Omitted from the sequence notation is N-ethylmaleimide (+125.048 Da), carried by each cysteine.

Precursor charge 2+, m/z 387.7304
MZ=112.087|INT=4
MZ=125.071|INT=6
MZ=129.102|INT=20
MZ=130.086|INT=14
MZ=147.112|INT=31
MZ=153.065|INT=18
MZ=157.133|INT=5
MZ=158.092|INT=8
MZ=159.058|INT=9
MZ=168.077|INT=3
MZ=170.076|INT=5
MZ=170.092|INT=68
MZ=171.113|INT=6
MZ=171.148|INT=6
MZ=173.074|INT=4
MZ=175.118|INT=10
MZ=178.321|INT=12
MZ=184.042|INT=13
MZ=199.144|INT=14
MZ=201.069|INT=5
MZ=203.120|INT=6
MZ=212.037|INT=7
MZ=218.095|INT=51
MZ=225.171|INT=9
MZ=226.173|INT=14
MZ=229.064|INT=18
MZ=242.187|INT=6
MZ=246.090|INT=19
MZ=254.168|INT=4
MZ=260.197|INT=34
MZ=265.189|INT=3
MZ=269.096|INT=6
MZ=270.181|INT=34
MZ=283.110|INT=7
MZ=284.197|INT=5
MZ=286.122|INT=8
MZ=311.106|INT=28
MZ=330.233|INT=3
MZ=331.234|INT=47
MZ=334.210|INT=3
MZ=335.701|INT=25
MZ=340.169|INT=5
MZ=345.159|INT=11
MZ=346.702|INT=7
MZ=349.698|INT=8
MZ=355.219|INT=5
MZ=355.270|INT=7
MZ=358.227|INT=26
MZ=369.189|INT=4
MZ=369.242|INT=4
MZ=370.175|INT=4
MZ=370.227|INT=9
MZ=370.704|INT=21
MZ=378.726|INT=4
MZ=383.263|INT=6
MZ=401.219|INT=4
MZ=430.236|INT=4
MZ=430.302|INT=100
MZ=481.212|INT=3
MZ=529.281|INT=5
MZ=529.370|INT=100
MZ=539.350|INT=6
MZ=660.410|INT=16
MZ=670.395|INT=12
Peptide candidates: {"NMVVALK": "confident, 99%"}
Mods: none
Formula: C34H63N9O9S
Theoretical neutral mass: 773.4469 Da
Mass error: -0.9 ppm
Intensity explained: 57%
Cleavages seen: 6 of 6
Residues whose order the peaks leave open: none
Assignments: 129.102 y1-H2O, 130.086 y1-NH3, 147.112 y1, 171.113 internal-VA, 171.148 internal-VV-CO, 199.144 internal-VV, 218.095 a2, 229.064 b2-NH3, 242.187 y2-H2O, 246.090 b2, 260.197 y2, 265.189 y5++, 270.181 internal-VVA, 284.197 internal-VAL, 331.234 y3, 345.159 b3, 378.726 parent-H2O++, 383.263 internal-VVAL, 401.219 internal-MVVA, 430.302 y4, 529.370 y5, 660.410 y6

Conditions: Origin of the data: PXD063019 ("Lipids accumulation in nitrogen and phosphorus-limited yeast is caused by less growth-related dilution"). The study's record names Yarrowia lipolytica and Rhodotorula toruloides. Sample conditions: strain: IFO0880; material: cells; method: label-free data-dependent acquisition, Orbitrap Fusion Lumos. Proteolysis was carried out with trypsin. Acquired with HCD fragmentation.